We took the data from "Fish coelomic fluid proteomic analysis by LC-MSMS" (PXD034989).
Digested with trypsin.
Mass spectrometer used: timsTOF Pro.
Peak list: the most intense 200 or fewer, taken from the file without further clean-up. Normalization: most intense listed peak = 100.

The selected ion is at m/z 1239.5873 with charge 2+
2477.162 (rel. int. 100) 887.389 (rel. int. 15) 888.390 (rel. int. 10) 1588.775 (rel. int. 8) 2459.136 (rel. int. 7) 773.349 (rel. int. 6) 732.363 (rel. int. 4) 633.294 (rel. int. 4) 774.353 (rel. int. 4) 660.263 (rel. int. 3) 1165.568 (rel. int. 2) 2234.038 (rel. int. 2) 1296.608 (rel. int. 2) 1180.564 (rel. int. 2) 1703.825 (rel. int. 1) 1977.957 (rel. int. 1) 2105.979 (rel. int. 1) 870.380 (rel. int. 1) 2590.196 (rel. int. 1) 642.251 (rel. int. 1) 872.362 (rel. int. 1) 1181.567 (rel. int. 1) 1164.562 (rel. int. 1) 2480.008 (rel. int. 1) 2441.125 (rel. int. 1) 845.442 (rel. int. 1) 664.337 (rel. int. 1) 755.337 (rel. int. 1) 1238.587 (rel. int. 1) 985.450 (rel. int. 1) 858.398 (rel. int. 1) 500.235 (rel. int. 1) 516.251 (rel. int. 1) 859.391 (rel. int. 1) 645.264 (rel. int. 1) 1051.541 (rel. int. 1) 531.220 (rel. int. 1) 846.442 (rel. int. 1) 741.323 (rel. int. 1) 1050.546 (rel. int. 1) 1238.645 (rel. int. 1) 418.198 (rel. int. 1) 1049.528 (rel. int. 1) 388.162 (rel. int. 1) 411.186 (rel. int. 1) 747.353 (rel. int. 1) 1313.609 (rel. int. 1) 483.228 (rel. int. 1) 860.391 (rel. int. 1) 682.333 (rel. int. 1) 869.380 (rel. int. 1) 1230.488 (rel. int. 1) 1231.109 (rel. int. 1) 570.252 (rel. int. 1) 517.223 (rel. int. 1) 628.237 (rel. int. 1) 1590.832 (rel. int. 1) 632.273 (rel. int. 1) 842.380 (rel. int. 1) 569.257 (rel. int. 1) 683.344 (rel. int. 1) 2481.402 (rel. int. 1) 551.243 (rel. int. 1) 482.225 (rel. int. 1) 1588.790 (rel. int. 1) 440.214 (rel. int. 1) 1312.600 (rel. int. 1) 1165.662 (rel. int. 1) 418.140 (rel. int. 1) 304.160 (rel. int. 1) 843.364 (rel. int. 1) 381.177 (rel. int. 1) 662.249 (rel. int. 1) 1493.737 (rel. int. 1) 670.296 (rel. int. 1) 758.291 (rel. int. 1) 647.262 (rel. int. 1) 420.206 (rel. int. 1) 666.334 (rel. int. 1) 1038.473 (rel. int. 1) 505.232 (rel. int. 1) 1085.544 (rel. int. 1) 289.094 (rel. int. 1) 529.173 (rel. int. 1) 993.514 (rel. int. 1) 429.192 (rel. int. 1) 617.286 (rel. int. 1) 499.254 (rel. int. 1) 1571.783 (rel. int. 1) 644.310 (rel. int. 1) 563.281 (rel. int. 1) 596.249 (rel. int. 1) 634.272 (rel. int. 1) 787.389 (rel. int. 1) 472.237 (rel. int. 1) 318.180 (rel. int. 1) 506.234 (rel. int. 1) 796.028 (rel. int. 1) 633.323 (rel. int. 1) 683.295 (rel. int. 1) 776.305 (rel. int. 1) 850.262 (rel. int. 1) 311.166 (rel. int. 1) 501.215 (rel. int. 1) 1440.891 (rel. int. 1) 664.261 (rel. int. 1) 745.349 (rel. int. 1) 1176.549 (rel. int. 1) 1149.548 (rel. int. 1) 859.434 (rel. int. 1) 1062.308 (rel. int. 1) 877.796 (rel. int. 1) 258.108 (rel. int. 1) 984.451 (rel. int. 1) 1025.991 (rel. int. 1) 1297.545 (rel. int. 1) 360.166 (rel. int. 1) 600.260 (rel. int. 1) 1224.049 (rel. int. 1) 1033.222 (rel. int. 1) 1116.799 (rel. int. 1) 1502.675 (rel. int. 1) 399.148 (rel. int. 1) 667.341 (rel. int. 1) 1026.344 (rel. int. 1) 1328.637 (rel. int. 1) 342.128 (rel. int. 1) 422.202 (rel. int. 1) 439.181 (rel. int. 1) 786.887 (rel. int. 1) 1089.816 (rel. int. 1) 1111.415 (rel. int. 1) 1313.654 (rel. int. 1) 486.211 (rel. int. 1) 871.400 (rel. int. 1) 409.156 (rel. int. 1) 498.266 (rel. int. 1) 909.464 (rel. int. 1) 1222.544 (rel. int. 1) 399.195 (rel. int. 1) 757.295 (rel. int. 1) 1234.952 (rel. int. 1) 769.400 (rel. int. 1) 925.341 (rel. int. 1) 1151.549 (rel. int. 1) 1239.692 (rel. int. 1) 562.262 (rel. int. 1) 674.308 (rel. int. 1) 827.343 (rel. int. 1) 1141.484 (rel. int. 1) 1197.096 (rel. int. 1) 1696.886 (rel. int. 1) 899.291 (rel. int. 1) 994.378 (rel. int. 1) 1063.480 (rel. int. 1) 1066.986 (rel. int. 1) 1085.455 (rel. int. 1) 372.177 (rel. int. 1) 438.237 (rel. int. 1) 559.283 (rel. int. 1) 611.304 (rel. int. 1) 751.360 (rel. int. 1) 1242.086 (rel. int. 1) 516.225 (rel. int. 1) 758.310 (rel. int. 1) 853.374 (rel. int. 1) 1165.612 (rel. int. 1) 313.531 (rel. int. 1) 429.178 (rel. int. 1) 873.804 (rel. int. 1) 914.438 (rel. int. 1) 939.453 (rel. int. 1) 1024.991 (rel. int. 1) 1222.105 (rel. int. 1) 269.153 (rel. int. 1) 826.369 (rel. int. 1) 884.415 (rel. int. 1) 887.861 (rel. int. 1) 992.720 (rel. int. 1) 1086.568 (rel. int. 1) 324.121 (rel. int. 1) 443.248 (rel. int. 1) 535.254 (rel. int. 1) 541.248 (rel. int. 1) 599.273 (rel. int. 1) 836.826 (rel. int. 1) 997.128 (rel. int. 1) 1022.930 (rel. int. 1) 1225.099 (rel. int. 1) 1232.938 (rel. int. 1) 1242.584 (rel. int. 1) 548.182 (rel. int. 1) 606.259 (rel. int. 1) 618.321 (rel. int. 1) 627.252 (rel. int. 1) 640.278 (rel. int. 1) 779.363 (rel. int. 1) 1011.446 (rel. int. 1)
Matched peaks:
y2 +ER: 304.16
y3 +N: 418.20
y4 +S: 505.23
y5 +Q: 633.29
y6 +V: 732.36
y7 +I: 845.44
y9 +GF: 1049.53
b3 +EIE: 372.18
b4 +G: 429.19
b5 +A: 500.24
b6 +C(+57.02): 660.26
b7 +I: 773.35
b8 +N: 887.39
b9 +P: 984.45
y14-H2O++: 787.39
b4-H2O: 411.19
b5-H2O: 482.23
b6-H2O: 642.25
b7-H2O: 755.34
b8-H2O: 869.38
a5: 472.24
a6: 632.27
a7: 745.35
a8: 859.39
EGA internal: 258.11
GAC(+57.02) internal: 289.09
GFI internal: 318.18
C(+57.02)IN internal: 388.16
EGAC(+57.02) internal: 418.14
b7 isotope: 774.35
y7 isotope: 846.44
a8 isotope: 860.39
b8 isotope: 888.39
Interpretation: EIEGAC(+57.02)INPTVMNGFIVQSNER
ID confidence: 30%
Other contenders: EIEGAC(+57.02)INPTVMNGFLVQSNER, 30%; none of these, 40%
The I/L forms fit the peaks equally well.